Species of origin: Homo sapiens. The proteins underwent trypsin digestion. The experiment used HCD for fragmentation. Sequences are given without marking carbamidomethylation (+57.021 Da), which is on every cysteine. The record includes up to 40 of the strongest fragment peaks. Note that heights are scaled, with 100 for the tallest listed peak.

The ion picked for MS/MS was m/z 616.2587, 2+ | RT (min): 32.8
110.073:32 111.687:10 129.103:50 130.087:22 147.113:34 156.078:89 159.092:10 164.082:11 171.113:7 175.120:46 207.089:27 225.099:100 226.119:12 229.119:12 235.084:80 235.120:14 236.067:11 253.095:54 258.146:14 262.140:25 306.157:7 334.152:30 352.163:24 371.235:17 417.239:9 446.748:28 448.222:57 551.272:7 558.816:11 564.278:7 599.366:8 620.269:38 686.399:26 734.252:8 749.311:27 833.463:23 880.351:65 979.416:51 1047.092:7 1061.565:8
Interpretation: N(deam)HVMEGDWDK (confidence 99%)
PTMs: deamidation on N1
Theoretical neutral mass: 1230.4975 Da
Explained intensity: 63%
Protein's organism: Homo sapiens
Neutral mass: 1230.503 Da
Order taken from the database: N1-H2, G6-D7
Interpreted peaks: y1 147.11, y2 262.14, y3 448.22, y5 620.27, y6 749.31, y7 880.35, y8 979.42, b2 253.10, b3 352.16, y1-H2O 129.10, y1-NH3 130.09, b2-H2O 235.08, b2-NH3 236.07, b3-H2O 334.15, a2 225.10, immonium H 110.07, immonium W 159.09